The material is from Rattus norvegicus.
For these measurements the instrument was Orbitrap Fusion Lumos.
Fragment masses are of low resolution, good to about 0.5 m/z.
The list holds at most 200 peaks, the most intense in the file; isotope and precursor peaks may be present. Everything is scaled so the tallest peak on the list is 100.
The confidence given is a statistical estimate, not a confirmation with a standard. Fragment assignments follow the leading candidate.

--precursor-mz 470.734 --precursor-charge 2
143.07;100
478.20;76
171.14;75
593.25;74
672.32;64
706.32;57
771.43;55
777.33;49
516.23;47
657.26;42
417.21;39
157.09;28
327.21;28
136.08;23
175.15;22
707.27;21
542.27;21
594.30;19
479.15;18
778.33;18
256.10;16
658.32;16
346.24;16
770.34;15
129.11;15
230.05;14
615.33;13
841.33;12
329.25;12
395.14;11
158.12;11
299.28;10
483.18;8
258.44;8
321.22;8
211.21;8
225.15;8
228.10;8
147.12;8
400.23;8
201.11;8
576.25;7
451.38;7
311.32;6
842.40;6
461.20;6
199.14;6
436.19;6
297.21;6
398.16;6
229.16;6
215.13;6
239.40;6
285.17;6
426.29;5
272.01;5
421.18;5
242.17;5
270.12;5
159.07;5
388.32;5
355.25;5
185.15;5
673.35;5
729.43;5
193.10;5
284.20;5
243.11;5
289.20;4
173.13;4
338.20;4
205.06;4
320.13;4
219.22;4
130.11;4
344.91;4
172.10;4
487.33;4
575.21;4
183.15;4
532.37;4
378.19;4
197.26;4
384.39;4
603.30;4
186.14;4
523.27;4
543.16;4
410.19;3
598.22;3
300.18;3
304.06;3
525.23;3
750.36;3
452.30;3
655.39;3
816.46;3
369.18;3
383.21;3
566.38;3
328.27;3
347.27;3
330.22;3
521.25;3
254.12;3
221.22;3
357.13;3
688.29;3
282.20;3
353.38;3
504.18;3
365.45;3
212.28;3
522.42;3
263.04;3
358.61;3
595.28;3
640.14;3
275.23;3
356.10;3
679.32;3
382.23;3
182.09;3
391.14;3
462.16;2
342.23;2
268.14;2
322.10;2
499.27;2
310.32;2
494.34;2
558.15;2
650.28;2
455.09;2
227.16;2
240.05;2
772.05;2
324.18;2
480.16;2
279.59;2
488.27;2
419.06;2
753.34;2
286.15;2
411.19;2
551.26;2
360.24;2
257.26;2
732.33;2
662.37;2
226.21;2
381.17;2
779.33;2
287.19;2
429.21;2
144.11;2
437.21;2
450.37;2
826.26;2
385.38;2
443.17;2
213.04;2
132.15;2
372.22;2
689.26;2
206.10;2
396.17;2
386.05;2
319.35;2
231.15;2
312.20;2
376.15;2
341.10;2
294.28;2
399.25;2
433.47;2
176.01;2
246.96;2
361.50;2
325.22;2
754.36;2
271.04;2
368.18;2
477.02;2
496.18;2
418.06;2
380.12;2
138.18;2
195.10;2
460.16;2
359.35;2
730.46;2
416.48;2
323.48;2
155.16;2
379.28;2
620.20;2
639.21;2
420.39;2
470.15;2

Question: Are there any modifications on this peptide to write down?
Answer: Yes; oxidation on M5.

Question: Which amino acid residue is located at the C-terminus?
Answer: Arginine, i.e. R.

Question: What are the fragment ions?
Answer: y1 175.15 | y2 338.20 | y3 395.14 | y4 542.27 | y5 657.26 | y5^2+ 329.25 | y6 770.34 | y7 841.33 | b2 171.14 | b3 284.20 | b6 603.30 | y1-H2O 157.09 | a2 143.07 | a3 256.10 | imm(Y) 136.08 | y3 iso1 396.17 | y4 iso1 543.16 | y5 iso1 658.32 | y7 iso1 842.40

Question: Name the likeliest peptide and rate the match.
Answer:
1. VAIDM(ox)GYR: 99%

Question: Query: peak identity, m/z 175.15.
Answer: The ion y1 accounts for m/z 175.15: the last residue (R), charge 1+.

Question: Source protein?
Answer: Aldo-keto reductase family 1 member B1 (Akr1b1, P07943), residues 34 to 41.

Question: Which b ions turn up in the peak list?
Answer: b2, b3 and b6.

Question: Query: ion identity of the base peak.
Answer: For m/z 143.07, the assignment is a2: the first 2 residues (VA), charge 1+, minus CO.